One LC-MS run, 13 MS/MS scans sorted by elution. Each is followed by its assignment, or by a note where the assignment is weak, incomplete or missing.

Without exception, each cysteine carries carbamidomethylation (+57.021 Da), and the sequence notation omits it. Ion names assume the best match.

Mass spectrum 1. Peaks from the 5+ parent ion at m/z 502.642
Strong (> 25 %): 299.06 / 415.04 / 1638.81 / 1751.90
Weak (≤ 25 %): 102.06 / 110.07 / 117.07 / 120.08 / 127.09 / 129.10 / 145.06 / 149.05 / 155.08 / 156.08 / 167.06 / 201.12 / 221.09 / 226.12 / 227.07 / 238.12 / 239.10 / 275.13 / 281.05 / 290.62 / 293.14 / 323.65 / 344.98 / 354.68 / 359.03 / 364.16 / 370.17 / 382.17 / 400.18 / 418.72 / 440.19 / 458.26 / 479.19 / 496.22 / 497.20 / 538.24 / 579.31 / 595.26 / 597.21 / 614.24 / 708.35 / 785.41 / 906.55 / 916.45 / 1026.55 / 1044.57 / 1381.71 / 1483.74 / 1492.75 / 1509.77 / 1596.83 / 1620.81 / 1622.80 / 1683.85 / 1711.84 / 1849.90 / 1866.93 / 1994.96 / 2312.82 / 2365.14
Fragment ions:
156.08,y1 +H
293.14,y2 +H
538.24,y5 +SAS
595.26,y6 +G
708.35,y7 +L
354.68,y7^2+
418.72,y8^2+ +K
1381.71,y12
1509.77,y13 +Q
1638.81,y14 +E
1751.90,y15 +L
1866.93,y16 +D
2365.14,y21
145.06,b2 +SG
400.18,b5 +PGT
275.13,y2-H2O
1492.75,y13-NH3
1620.81,y14-H2O
1849.90,y16-NH3
382.17,b5-H2O
496.22,b6-H2O
497.20,b6-NH3
117.07,a2
127.09,int(GP-CO)
155.08,int(GP)
370.17,int(PGTN)
614.24,int(PGTNED)
102.06,imm(E)
110.07,imm(H)
120.08,imm(F)
Putative IDs:
1) SGPGTNEDLEQRQFNKLGSASHH [0.99]
Elemental formula: C104H161N35O38
Explained intensity: 46%
Bond coverage: 13 of 22
Source protein: Gastrin (Gast, P48757)
Residues the ladder does not order: S1-G2, P3-T5, N6-E7, R12-N15, S19-S21

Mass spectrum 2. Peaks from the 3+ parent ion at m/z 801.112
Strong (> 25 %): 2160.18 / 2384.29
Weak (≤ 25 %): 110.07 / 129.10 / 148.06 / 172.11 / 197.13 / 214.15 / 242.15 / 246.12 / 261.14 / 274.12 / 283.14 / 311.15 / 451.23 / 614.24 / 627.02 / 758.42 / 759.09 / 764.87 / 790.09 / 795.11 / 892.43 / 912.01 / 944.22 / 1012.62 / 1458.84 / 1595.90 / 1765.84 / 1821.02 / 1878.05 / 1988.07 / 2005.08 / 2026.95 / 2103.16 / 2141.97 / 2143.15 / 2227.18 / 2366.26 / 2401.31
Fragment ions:
1012.62,y8
1458.84,y12
1595.90,y13 +H
1821.02,y15 +PQ
1878.05,y16 +G
2103.16,y18 +PQ
2160.18,y19 +G
758.42,y20^3+ +L
242.15,b2 +QL
2227.18,b20
1988.07,y17-H2O
2143.15,y19-NH3
214.15,a2
795.11,prec-H2O^3+
2401.31,prec
283.14,int(GPQ)
110.07,imm(H)
Putative IDs:
1) QLGPQGPQHFIADLSKKQRPR [0.90]
Elemental formula: C106H173N35O29
Explained intensity: 47%
Bond coverage: 9 of 20
Source protein: Gastrin (Gast, P48757)
Residues the ladder does not order: P4-Q5, P7-Q8, F10-D13, L14-P20

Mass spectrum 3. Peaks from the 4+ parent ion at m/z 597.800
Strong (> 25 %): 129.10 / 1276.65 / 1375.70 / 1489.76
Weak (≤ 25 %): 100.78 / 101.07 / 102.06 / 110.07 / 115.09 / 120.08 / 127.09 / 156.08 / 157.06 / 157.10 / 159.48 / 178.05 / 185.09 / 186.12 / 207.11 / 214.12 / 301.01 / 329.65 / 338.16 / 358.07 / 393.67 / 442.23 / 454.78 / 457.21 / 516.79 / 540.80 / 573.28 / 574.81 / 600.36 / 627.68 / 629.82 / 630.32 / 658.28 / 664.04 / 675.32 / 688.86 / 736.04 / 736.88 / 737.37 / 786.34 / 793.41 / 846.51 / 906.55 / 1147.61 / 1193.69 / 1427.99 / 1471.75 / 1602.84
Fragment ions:
846.51,y7
516.79,y9^2+ +AD
1147.61,y10 +D
1276.65,y11 +E
1375.70,y12 +V
1489.76,y13 +N
1602.84,y14 +L
185.09,b2 +SP
658.28,b6
786.34,b7 +Q
629.82,y11-H2O^2+
630.32,y11-NH3^2+
1471.75,y13-H2O
793.41,y14-NH3^2+
157.10,a2
186.12,int(NV-CO)
214.12,int(NV)
457.21,int(PPFD)
101.07,imm(Q)
102.06,imm(E)
120.08,imm(F)
Putative IDs:
1) SPPFDNQLNVEDADSTKNRKL [0.90]
Elemental formula: C101H162N30O37
Explained intensity: 70%
Bond coverage: 9 of 20
Source protein: Secretogranin-3 (Scg3, P47867)
Residues the ladder does not order: S1-P2, P3-N6, A13-D14, S15-L21

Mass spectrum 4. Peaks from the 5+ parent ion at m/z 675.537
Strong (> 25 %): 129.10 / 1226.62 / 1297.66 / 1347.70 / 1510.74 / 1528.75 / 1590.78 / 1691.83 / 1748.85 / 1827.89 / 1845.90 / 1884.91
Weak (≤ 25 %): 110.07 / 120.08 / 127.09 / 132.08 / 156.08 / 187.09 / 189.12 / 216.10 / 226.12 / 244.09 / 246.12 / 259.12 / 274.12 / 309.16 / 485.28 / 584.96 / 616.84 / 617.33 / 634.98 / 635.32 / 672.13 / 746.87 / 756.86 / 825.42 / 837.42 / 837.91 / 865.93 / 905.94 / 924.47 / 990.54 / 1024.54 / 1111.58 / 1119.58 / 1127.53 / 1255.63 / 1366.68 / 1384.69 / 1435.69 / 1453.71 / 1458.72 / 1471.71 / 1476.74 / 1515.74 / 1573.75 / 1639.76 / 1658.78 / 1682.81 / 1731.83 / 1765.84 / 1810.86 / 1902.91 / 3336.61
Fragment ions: none
Putative IDs: no confident match

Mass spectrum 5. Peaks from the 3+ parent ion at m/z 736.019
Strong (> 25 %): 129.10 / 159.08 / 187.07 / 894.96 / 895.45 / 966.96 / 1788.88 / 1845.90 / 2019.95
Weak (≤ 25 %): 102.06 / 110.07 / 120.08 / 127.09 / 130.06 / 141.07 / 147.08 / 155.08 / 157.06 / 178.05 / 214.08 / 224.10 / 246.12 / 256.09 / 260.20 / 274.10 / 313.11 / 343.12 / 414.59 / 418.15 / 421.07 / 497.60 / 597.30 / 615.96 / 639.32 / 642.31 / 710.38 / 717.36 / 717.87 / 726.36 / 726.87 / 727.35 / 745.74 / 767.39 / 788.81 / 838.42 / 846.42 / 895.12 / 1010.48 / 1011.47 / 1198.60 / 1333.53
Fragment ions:
260.20,y2 +KL
710.38,y11^2+
767.39,y12^2+ +N
846.42,y14^2+ +GT
1788.88,y15 +P
894.96,y15^2+
1845.90,y16 +G
966.96,y17^2+ +S
2019.95,y18 +S
1010.48,y18^2+
187.07,b2 +DA
274.10,b3 +S
418.15,b5 +SG
256.09,b3-H2O
343.12,b4-H2O
159.08,a2
127.09,int(GP-CO)
155.08,int(GP)
102.06,imm(E)
120.08,imm(F)
Putative IDs:
1) DASSGPGTNEDLEQRQFNKL [0.90]
Elemental formula: C91H144N28O36
Explained intensity: 60%
Bond coverage: 8 of 19
Source protein: Gastrin (Gast, P48757)
Residues the ladder does not order: D1-A2, G7-T8, E10-N18, K19-L20

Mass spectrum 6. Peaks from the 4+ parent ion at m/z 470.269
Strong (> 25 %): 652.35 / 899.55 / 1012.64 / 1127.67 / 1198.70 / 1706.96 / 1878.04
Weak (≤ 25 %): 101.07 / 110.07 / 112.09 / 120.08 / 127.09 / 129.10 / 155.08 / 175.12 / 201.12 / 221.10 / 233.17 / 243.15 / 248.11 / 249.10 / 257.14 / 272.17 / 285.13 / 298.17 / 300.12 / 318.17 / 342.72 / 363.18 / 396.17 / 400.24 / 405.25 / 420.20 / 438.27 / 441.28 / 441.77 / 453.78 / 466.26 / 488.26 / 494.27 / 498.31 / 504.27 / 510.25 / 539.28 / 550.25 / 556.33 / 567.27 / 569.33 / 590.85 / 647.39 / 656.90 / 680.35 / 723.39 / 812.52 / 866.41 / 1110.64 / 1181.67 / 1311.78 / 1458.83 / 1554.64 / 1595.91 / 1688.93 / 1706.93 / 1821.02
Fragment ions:
175.12,y1 +R
272.17,y2 +P
556.33,y4 +QR
342.72,y5^2+ +K
812.52,y6 +K
899.55,y7 +S
1012.64,y8 +L
1127.67,y9 +D
1198.70,y10 +A
400.24,y10^3+
1311.78,y11 +I
1458.83,y12 +F
1595.91,y13 +H
1821.02,y15 +PQ
155.08,b2 +GP
420.20,b4 +QH
567.27,b5 +F
680.35,b6 +I
866.41,b8 +AD
441.28,y7-H2O^2+
441.77,y7-NH3^2+
498.31,y8-NH3^2+
1110.64,y9-NH3
1181.67,y10-NH3
590.85,y10-H2O^2+
647.39,y11-H2O^2+
1706.96,y14-NH3
550.25,b5-NH3
127.09,a2
652.35,a6
1878.04,prec
201.12,int(LS)
257.14,int(HF-CO)
285.13,int(HF)
363.18,int(PQH)
510.25,int(PQHF)
101.07,imm(Q)
110.07,imm(H)
112.09,imm(R-NH3)
120.08,imm(F)
Putative IDs:
1) GPQHFIADLSKKQRPR [0.99]
Elemental formula: C83H136N28O22
Explained intensity: 90%
Bond coverage: 14 of 15
Source protein: Gastrin (Gast, P48757)
Residues the ladder does not order: Q13-R14

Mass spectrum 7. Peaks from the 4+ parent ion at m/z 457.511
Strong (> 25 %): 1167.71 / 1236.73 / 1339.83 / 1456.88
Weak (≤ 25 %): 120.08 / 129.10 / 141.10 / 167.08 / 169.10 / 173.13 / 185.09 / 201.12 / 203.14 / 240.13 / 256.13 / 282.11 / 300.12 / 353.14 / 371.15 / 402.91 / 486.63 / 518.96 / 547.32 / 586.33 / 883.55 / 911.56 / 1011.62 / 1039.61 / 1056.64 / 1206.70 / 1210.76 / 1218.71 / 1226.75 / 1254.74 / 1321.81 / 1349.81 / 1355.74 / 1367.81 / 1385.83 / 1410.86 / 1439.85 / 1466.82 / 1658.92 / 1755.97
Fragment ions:
203.14,y2 +LA
1456.88,y12
1658.92,y14 +SD
1755.97,y15 +P
169.10,b2 +AP
256.13,b3 +S
371.15,b4 +D
201.12,y4-NH3^2+
1439.85,y12-NH3
353.14,b4-H2O
141.10,a2
282.11,int(PSD-H2O)
300.12,int(PSD)
120.08,imm(F)
Putative IDs:
1) APSDPRLRQFLQKSLA [0.90]
Elemental formula: C81H135N25O23
Explained intensity: 47%
Bond coverage: 5 of 15
Source protein: Somatostatin (Sst, P60041)
Residues the ladder does not order: P5-S14, L15-A16

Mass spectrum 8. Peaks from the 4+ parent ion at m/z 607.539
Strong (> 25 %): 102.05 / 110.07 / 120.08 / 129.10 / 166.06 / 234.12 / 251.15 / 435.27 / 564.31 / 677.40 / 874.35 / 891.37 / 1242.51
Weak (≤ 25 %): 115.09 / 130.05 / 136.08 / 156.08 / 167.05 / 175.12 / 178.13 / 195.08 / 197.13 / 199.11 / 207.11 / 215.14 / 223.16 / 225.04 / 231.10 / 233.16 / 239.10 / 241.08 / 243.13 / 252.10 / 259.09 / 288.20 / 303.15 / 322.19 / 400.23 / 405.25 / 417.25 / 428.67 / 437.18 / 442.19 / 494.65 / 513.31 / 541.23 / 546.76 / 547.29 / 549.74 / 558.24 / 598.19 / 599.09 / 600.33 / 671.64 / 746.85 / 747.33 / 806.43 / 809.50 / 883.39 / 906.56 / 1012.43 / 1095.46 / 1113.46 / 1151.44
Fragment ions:
322.19,y2 +RF
435.27,y3 +I
564.31,y4 +E
677.40,y5 +L
806.43,y6 +E
251.15,b2 +LH
746.85,b13^2+
547.29,y4-NH3
223.16,a2
215.14,int(EL-CO)
231.10,int(ET)
241.08,int(EE-H2O)
243.13,int(EL)
259.09,int(EE)
102.05,imm(E)
110.07,imm(H)
120.08,imm(F)
Putative IDs:
1) LHPEDRGQAEETEEELEIRF [0.90]
Elemental formula: C103H159N29O39
Explained intensity: 49%
Bond coverage: 7 of 19
Source protein: Appetite-regulating hormone (Ghrl, Q9EQX0)
Residues the ladder does not order: L1-H2, P3-E13, R19-F20

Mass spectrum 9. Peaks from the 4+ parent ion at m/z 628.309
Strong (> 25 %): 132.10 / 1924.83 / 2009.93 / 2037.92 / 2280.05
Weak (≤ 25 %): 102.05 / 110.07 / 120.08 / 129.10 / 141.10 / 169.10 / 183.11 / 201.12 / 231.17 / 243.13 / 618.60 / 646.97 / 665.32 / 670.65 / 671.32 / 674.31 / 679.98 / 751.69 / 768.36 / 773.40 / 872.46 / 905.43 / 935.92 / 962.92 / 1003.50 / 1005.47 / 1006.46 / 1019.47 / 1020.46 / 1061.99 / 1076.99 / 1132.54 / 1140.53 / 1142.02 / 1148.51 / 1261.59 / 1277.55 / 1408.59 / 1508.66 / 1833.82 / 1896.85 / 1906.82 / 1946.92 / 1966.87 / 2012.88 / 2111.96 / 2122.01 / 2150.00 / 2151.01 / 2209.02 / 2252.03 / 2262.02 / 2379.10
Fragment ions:
132.10,y1 +L
231.17,y2 +V
169.10,b2 +AP
768.36,b7
905.43,b8 +H
1019.47,b9 +N
1148.51,b10 +E
1277.55,b11 +E
1408.59,b12 +M
1924.83,b16
962.92,b16^2+
2037.92,b17 +I
679.98,b17^3+
2151.01,b18 +I
2280.05,b19 +E
1140.53,b19^2+
2379.10,b20 +V
1906.82,b16-H2O
2262.02,b19-H2O
141.10,a2
1896.85,a16
2009.93,a17
183.11,int(VT-H2O)
201.12,int(VT)
243.13,int(IE)
102.05,imm(E)
110.07,imm(H)
Putative IDs:
1) APVDNRDHNEEMVTRCIIEVL [0.99]
Elemental formula: C104H172N32O36S2
Explained intensity: 81%
Bond coverage: 12 of 20
Source protein: Secretogranin-1 (Chgb, P16014)
Residues the ladder does not order: A1-P2, V3-D7, V13-C16

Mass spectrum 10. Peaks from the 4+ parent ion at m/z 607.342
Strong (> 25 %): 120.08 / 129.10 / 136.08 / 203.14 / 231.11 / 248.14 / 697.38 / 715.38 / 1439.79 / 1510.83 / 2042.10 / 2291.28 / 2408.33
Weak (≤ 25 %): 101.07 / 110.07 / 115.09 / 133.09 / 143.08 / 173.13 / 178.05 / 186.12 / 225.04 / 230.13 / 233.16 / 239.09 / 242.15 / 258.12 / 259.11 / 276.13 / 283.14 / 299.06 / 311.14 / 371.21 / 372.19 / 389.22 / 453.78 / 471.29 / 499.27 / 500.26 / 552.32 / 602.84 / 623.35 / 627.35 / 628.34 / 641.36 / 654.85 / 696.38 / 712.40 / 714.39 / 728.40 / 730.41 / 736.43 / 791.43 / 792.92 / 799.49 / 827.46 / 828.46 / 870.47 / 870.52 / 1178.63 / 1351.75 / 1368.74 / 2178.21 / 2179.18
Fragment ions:
203.14,y2 +LA
641.36,y5 +KYF
712.40,y6 +A
1368.74,y12
1439.79,y13 +A
1510.83,y14 +A
791.43,y15^2+ +A
276.13,b2 +QF
389.22,b3 +L
258.12,b2-H2O
259.11,b2-NH3
371.21,b3-H2O
372.19,b3-NH3
499.27,b4-H2O
627.35,b5-H2O
628.34,b5-NH3
714.39,b6-H2O
715.38,b6-NH3
828.46,b7-NH3
728.40,b14-NH3^2+
792.92,b15-NH3^2+
101.07,a1
248.14,a2
602.84,prec-H2O^4+
115.09,int(AA-CO)
143.08,int(AA)
186.12,int(GK)
242.15,int(LQ)
283.14,int(YF-CO)
311.14,int(YF)
552.32,int(KYFL)
120.08,imm(F)
136.08,imm(Y)
Putative IDs:
1) QFLQKSLAAATGKQELAKYFLA [0.90]
Elemental formula: C113H180N28O31
Explained intensity: 51%
Bond coverage: 9 of 21
Source protein: Somatostatin (Sst, P60041)
Residues the ladder does not order: Q1-F2, Q4-L7, T11-L16, K18-F20, L21-A22

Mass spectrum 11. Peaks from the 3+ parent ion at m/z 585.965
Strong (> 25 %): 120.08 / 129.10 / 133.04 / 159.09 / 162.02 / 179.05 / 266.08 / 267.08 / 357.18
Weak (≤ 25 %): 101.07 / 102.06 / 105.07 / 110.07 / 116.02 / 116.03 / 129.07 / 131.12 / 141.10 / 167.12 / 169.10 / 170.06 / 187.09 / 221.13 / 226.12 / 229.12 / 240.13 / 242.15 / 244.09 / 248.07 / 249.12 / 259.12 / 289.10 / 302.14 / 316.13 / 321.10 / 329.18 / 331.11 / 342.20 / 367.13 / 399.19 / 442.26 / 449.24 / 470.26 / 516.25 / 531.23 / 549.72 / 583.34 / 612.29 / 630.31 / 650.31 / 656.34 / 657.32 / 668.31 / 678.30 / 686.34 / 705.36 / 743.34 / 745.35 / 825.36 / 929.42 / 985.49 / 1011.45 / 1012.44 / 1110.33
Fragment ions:
302.14,y3 +PAD
630.31,y6 +KEA
242.15,b2 +LQ
357.18,b3 +D
470.26,b4 +I
583.34,b5 +L
116.03,y1-H2O
612.29,y6-H2O
329.18,a3
442.26,a4
240.13,int(APA)
342.20,int(DIL)
101.07,imm(Q)
102.06,imm(E)
159.09,imm(W)
Putative IDs:
1) LQDILWEEVKEAPAD [0.90]
Elemental formula: C79H122N18O27
Explained intensity: 24%
Bond coverage: 6 of 14
Source protein: Appetite-regulating hormone (Ghrl, Q9EQX0)
Residues the ladder does not order: L1-Q2, W6-V9, K10-A12, P13-D15

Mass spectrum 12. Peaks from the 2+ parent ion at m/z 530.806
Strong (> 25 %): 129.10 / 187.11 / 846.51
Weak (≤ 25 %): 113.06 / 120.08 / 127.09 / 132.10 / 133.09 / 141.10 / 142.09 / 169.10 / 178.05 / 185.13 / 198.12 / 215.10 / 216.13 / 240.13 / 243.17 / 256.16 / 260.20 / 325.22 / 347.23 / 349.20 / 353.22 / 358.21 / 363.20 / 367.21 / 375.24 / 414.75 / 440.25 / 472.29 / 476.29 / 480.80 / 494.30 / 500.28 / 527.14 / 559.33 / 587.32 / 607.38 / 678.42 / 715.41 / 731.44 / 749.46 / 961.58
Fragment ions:
132.10,y1 +L
260.20,y2 +K
347.23,y3 +S
494.30,y4 +F
607.38,y5 +L
678.42,y6 +A
749.46,y7 +A
846.51,y8 +P
215.10,b2 +DV
243.17,y2-NH3
476.29,y4-H2O
731.44,y7-H2O
414.75,y8-H2O^2+
187.11,a2
141.10,int(PA-CO)
169.10,int(PA)
185.13,int(AL)
198.12,int(SK-H2O)
216.13,int(SK)
240.13,int(PAA)
256.16,int(AAL)
353.22,int(PAAL)
363.20,int(FSK)
500.28,int(PAALF)
587.32,int(PAALFS)
120.08,imm(F)
Putative IDs:
1) DVPAALFSKL [0.99]
Elemental formula: C50H81N11O14
Explained intensity: 83%
Bond coverage: 8 of 9
Source protein: Peptide YY (Pyy, Q9EPS2)
Residues the ladder does not order: D1-V2

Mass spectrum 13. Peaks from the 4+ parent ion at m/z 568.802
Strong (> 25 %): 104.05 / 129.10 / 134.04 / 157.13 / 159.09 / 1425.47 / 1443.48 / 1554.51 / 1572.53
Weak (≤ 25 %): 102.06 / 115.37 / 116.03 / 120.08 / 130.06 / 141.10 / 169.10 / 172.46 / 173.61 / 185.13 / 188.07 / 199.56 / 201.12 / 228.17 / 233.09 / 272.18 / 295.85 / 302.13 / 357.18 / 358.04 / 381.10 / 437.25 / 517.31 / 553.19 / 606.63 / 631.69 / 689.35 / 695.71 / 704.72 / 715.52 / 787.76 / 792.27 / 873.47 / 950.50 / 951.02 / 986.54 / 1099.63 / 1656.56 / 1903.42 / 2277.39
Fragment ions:
134.04,y1 +D
302.13,y3 +PA
185.13,b2 +AL
517.31,b5 +GKF
873.47,b8 +LQD
437.25,b8^2+
116.03,y1-H2O
157.13,a2
102.06,imm(E)
120.08,imm(F)
159.09,imm(W)
Putative IDs:
1) ALGKFLQDILWEEVKEAPAD [0.90]
Elemental formula: C105H162N24O32
Explained intensity: 33%
Bond coverage: 5 of 19
Source protein: Appetite-regulating hormone (Ghrl, Q9EQX0)
Residues the ladder does not order: A1-L2, G3-F5, L6-D8, I9-A17, P18-A19

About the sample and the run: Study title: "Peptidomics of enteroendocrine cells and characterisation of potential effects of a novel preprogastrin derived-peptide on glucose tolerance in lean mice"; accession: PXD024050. This sample is of Mus musculus origin. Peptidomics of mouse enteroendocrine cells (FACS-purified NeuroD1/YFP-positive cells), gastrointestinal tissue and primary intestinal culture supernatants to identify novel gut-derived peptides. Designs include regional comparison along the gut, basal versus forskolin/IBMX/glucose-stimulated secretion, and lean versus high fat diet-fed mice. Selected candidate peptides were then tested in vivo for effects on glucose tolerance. Take into account that no protease digestion was applied to these peptides. Data acquired on Q Exactive.